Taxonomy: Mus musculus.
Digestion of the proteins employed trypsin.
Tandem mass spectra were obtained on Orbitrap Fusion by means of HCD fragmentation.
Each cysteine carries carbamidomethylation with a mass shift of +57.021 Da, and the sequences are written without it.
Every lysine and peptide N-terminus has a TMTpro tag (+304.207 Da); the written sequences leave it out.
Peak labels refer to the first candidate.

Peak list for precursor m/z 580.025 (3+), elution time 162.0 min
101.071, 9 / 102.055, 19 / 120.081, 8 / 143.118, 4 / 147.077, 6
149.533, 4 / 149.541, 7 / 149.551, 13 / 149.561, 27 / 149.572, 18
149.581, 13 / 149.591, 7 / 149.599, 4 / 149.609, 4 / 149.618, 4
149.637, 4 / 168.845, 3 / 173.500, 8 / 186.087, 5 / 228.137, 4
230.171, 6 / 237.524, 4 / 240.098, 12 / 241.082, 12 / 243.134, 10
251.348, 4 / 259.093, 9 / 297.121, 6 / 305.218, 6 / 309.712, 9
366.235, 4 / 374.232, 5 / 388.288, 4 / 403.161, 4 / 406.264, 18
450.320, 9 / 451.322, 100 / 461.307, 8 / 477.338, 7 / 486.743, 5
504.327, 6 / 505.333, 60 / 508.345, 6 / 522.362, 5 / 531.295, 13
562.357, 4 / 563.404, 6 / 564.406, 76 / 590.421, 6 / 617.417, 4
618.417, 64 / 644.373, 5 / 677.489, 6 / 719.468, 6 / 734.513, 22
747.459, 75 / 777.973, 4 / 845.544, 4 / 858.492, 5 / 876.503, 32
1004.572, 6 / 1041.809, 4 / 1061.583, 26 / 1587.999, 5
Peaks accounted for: 451.32 (y1+ +K) | 564.41 (y2+ +L) | 677.49 (y3+ +L) | 734.51 (y4+ +G) | 406.26 (b1+ +T) | 505.33 (b2+ +V) | 618.42 (b3+ +L) | 747.46 (b4+ +E) | 876.50 (b5+ +E) | 1004.57 (b6+ +Q) | 1061.58 (b7+ +G) | 845.54 (y5-NH3+) | 858.49 (b5-H2O+) | 477.34 (a2+) | 590.42 (a3+) | 719.47 (a4+) | 186.09 (int. QG) | 241.08 (int. EE-H2O) | 243.13 (int. LE) | 259.09 (int. EE) | 101.07 (Q immonium) | 102.06 (E immonium) | 305.22 (intact tag)
Peptide call: TVLEEQGLLK - 99%
Chemical formula: C66[13C]14H138N14[15N]4O23
Bond coverage: 9 of 9
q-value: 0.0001
Source protein: Condensin-2 complex subunit D3 (Ncapd3, Q6ZQK0)
Measured neutral mass: 1737.053 Da
Order not fixed by the main ion series: none